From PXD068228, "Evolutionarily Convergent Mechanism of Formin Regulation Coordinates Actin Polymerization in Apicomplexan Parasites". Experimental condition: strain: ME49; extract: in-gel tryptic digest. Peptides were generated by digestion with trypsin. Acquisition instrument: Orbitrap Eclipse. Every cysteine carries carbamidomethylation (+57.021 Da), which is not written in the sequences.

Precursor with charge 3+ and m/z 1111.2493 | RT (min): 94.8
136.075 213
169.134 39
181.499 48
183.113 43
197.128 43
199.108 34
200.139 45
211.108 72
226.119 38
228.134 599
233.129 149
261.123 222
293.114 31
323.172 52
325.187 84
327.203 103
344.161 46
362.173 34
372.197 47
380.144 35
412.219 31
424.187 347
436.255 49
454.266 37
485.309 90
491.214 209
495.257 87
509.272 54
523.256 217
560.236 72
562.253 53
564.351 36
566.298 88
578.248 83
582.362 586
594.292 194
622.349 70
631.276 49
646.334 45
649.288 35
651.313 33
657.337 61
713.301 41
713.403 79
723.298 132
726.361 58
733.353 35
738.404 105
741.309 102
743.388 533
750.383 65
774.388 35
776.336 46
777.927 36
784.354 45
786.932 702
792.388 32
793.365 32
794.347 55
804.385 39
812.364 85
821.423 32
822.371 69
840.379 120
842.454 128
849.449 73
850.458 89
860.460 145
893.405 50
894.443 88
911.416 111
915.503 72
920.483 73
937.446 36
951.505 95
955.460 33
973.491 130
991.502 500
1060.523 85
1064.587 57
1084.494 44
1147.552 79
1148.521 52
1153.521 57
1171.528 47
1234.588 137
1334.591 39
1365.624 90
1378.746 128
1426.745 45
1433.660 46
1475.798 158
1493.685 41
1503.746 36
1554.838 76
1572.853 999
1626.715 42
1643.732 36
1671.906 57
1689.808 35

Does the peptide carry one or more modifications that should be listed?
No, none.

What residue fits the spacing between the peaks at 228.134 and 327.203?
Between the peaks lies a gap of 99.069, matching valine (V), for which the residue mass is 99.068.

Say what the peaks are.
m/z 485.309: y4
m/z 582.362: y5
m/z 713.403: y6
m/z 850.458: y7
m/z 951.505: y8
m/z 1064.587: y9
m/z 1378.746: y13
m/z 1475.798: y14
m/z 738.404: y14++
m/z 1572.853: y15
m/z 786.932: y15++
m/z 1671.906: y16
m/z 228.134: b2
m/z 327.203: b3
m/z 750.383: b6
m/z 849.449: b7
m/z 920.483: b8
m/z 1554.838: y15-H2O
m/z 777.927: y15-H2O++
m/z 211.108: b2-NH3
m/z 733.353: b6-NH3
m/z 200.139: a2
m/z 169.134: internal VP-CO
m/z 197.128: internal VP
m/z 199.108: internal PT
m/z 226.119: internal PQ
m/z 233.129: internal PY-CO
m/z 261.123: internal PY
m/z 293.114: internal YE
m/z 323.172: internal PPQ
m/z 344.161: internal PTY-H2O
m/z 362.173: internal PTY
m/z 380.144: internal YES
m/z 412.219: internal PGGTV
m/z 424.187: internal PYY
m/z 436.255: internal PPQI
m/z 491.214: internal PTYE
m/z 509.272: internal PPGGTV
m/z 523.256: internal VPYY
m/z 578.248: internal PTYES
m/z 594.292: internal PYYVA
m/z 741.309: internal PTYESY
m/z 136.075: Y immonium

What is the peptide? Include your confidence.
  INVPYYVAPTYESYVPPGGTVITHMPPQIK	90%